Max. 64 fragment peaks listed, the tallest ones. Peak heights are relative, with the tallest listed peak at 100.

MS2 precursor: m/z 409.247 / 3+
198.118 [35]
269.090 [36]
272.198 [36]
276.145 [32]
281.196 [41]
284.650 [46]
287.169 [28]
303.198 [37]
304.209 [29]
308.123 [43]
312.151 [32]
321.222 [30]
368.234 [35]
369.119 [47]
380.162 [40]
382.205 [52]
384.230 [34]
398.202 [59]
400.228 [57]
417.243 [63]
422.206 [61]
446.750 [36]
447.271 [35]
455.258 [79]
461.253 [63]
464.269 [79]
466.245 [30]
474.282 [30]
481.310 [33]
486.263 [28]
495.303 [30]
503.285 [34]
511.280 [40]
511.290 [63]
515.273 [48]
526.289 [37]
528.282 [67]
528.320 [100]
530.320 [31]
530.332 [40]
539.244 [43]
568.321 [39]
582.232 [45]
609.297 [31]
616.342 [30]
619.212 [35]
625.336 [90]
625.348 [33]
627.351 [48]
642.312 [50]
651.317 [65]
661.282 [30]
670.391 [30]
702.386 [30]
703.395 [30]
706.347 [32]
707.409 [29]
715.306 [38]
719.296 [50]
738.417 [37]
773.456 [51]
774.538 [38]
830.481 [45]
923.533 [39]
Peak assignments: b6-NH3^2 at 276.145; b3-H2O at 281.196; y3 at 303.198; y4 at 417.243; y9-H2O^2 at 455.258; y9^2 at 464.269; b10-NH3^2 at 503.285; internal PGDKI at 511.290; y10^2 at 528.320; y5 at 530.332; internal PGDKIN at 625.336; y7 at 773.456; y8 at 830.481; b9 at 923.533
Match: GLKPGDKINVGK [high]
Formula: C54H96N16O16
Observed mass: 1224.719 Da

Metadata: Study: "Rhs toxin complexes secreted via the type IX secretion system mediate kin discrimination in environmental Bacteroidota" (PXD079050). The sample was obtained from Chryseobacterium nematophagum. Sample details: material: culture supernatant (secreted proteins); genotype: wild type; time: overnight culture; extract: TCA precipitation. Digest: trypsin. Instrument: timsTOF HT.